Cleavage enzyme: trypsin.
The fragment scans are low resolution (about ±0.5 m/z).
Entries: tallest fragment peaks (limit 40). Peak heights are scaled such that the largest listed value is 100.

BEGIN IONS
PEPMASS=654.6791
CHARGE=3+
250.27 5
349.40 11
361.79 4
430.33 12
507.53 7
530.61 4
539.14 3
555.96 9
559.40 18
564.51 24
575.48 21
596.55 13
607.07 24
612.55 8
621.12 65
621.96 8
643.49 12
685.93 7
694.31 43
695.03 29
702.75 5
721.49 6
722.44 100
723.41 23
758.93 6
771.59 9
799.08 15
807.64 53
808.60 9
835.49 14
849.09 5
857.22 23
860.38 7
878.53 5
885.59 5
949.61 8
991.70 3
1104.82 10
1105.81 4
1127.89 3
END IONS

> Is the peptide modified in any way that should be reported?
Yes, it bears a heavy SILAC label on K2 and a heavy SILAC label on R16.

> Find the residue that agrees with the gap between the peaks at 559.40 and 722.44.
The step is 163.04; tyrosine (Y) has residue mass 163.06 and matches it.

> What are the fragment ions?
430.33 y3; 559.40 y4; 722.44 y5; 361.79 y5++; 835.49 y6; 949.61 y7; 596.55 y9++; 694.31 y11++; 758.93 y12++; 807.64 y13++; 857.22 y14++; 250.27 b2; 349.40 b3; 575.48 b5; 771.59 b7; 885.59 b8; 507.53 b9++; 1127.89 b10; 564.51 b10++; 621.12 b11++; 702.75 b12++; 723.41 y5 isotope

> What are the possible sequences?
LK(+8)VPEPVNQNIYEMNR(+10)
P(correct): 99%

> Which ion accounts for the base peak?
You are looking at y5 at m/z 722.44, which corresponds to the last 5 residues (YEMNR), charge 1+.

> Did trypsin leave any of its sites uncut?
Missed cleavages: none.

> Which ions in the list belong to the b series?
b2, b3, b5, b7, b8, b9, b10, b11 and b12.

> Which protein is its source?
Glutamine synthetase (glnA, P0A040), residues 364 to 379 (shared; other genes: 3).